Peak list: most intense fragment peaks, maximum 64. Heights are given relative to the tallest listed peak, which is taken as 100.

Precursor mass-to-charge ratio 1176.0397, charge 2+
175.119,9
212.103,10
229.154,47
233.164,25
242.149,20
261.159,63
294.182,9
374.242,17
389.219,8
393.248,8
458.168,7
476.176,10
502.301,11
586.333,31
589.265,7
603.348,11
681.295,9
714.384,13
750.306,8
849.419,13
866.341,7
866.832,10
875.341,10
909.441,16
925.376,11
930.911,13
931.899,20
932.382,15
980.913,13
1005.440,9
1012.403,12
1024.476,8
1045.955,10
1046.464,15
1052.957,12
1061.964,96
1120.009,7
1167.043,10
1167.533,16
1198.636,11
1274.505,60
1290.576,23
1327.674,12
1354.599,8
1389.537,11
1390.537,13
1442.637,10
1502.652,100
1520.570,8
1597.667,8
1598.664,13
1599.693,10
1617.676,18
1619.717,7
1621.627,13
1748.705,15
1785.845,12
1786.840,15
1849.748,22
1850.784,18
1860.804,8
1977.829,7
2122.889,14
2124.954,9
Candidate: LFIQTMDPDHEDRFDFDPL
Confidence in the match: 99%
Competing matches: -
Modifications: none; Elemental formula: C106H151N25O34S; Theoretical neutral mass: 2350.0576 Da; Bonds covered: 11 of 18; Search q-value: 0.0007; Measured neutral mass: 2350.065 Da; Order taken from the database: L1-F2, P8-D9, H10-E11, R13-D15, F16-D17, P18-L19
Fragment assignments:
1502.652	y12
1061.964	b17++
261.159	b2
229.154	y2
586.333	b5-NH3
233.164	a2
1290.576	y10
1849.748	y15
242.149	internal IQ
1617.676	y13
374.242	b3
1167.533	precursor-NH3++
909.441	y7
1748.705	y14
1046.464	y17++ isotope
2122.889	b17
980.913	y16-NH3++
849.419	b7
930.911	b15++
1052.957	b17-H2O++
603.348	b5
925.376	y15++
502.301	b4
1045.955	y17++
476.176	internal QTMD
1442.637	b12
1167.043	precursor-H2O++
1599.693	y13-H2O
389.219	internal FIQ
1860.804	b15
1024.476	y8
866.341	y14-NH3++
1977.829	y16

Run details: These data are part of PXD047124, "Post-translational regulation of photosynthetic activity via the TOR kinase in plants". The specimen is from Nicotiana benthamiana. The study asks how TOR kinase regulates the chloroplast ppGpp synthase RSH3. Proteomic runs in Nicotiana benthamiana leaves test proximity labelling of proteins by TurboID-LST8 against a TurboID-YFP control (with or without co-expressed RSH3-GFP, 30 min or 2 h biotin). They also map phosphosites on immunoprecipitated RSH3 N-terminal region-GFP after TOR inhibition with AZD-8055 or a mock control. Agroinfiltrated leaves; biotin-labelled proteins enriched on streptavidin beads, or GFP-fusions immunoprecipitated with anti-GFP nanobody beads; on-bead or S-trap trypsin digestion; C18 nanoLC, Q Exactive Plus positive mode, top-10 DDA. Sample details: material: leaf; treatment: AZD-8055 (TOR inhibitor); dose: 10 µM. Proteins were digested with trypsin. Ion dissociation was performed by HCD.